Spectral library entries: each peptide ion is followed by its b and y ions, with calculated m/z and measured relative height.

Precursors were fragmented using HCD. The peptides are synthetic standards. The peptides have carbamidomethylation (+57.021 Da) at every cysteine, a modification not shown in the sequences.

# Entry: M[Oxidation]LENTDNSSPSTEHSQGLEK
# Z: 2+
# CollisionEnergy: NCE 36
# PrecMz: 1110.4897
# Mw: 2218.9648
147.113 = 0.11 = y1
261.127 = 1.00 = b2
276.155 = 0.19 = y2
389.239 = 0.11 = y3
390.169 = 0.77 = b3
446.261 = 0.43 = y4
504.212 = 0.12 = b4
574.320 = 0.18 = y5
606.796 = 0.07 = y11++
661.352 = 0.63 = y6
798.410 = 0.63 = y7
927.453 = 0.10 = y8
1028.501 = 0.17 = y9
1115.533 = 0.12 = y10
1212.585 = 0.85 = y11
1299.618 = 0.27 = y12
1386.650 = 0.18 = y13
1500.693 = 0.10 = y14
1615.719 = 0.09 = y15
END

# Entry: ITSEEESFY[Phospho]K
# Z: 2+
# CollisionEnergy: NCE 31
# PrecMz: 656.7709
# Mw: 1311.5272
147.113 = 0.08 = y1
215.139 = 0.37 = b2
390.142 = 0.32 = y2
431.214 = 0.02 = b4
537.211 = 0.18 = y3
549.705 = 0.01 = y8++
600.229 = 0.05 = y9++
624.243 = 0.38 = y4
753.286 = 0.21 = y5
882.328 = 0.26 = y6
923.399 = 0.02 = b8
1011.371 = 0.14 = y7
1098.403 = 1.00 = y8
1199.450 = 0.48 = y9
END

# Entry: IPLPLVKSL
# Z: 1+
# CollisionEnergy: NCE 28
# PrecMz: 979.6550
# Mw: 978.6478
211.144 = 0.23 = b2
324.228 = 0.13 = b3
347.229 = 0.19 = y3
421.281 = 0.20 = b4
446.297 = 0.08 = y4
534.365 = 0.28 = b5
633.433 = 0.67 = b6
656.434 = 1.00 = y6
761.528 = 0.63 = b7
769.518 = 0.11 = y7
848.560 = 0.22 = b8
866.571 = 0.26 = y8
END

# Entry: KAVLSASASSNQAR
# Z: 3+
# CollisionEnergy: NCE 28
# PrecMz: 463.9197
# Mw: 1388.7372
175.119 = 0.08 = y1
200.139 = 0.01 = b2
244.632 = 0.03 = y4++
246.156 = 0.15 = y2
288.148 = 0.07 = y5++
299.208 = 0.05 = b3
329.200 = 0.05 = b7++
331.664 = 0.11 = y6++
367.183 = 0.02 = y7++
374.215 = 0.18 = y3
408.235 = 0.03 = b9++
410.699 = 0.01 = y8++
412.292 = 0.13 = b4
488.258 = 0.47 = y4
499.324 = 0.16 = b5
570.361 = 0.34 = b6
572.801 = 0.01 = b12++
575.290 = 0.67 = y5
657.393 = 0.34 = b7
662.322 = 1.00 = y6
728.430 = 0.26 = b8
733.359 = 0.24 = y7
815.462 = 0.05 = b9
820.391 = 0.09 = y8
902.494 = 0.01 = b10
END

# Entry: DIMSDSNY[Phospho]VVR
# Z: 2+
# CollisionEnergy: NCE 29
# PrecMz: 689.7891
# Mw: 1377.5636
175.119 = 0.12 = y1
229.118 = 0.55 = b2
274.187 = 0.05 = y2
360.159 = 0.06 = b3
373.256 = 0.07 = y3
510.213 = 0.07 = y8++
575.734 = 0.16 = y9++
616.285 = 0.09 = y4
730.328 = 0.12 = y5
817.360 = 0.40 = y6
932.387 = 0.45 = y7
1019.419 = 1.00 = y8
1150.460 = 0.38 = y9
END

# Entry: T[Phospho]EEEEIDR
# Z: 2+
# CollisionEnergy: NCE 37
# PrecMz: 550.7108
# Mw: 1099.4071
175.119 = 0.48 = y1
290.146 = 0.25 = y2
403.230 = 0.30 = y3
532.273 = 0.39 = y4
661.315 = 1.00 = y5
790.358 = 0.72 = y6
919.400 = 0.47 = y7
END

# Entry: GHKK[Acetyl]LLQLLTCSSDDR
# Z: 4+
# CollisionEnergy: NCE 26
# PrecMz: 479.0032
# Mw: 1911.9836
175.119 = 0.18 = y1
195.088 = 0.12 = b2
246.606 = 0.05 = y4++
290.146 = 0.56 = y2
358.566 = 0.03 = b9+++
360.232 = 0.04 = b6++
370.137 = 0.10 = y6++
392.248 = 0.21 = b10+++
405.173 = 0.49 = y3
424.261 = 0.14 = b7++
480.803 = 0.90 = b8++
492.205 = 0.80 = y4
537.345 = 0.75 = b9++
579.237 = 1.00 = y5
587.869 = 0.36 = b10++
667.884 = 0.08 = b11++
719.456 = 0.04 = b6
739.268 = 0.16 = y6
840.315 = 0.08 = y7
END

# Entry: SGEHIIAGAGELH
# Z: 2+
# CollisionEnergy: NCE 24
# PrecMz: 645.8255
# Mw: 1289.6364
156.077 = 0.94 = y1
269.161 = 0.27 = y2
411.162 = 0.40 = b4
509.277 = 0.55 = y10++
524.246 = 1.00 = b5
583.283 = 0.28 = y6
637.330 = 0.73 = b6
654.321 = 0.37 = y7
708.367 = 0.29 = b7
767.405 = 0.75 = y8
836.426 = 0.17 = b9
880.489 = 0.56 = y9
1022.490 = 0.22 = b11
1135.574 = 0.69 = b12
END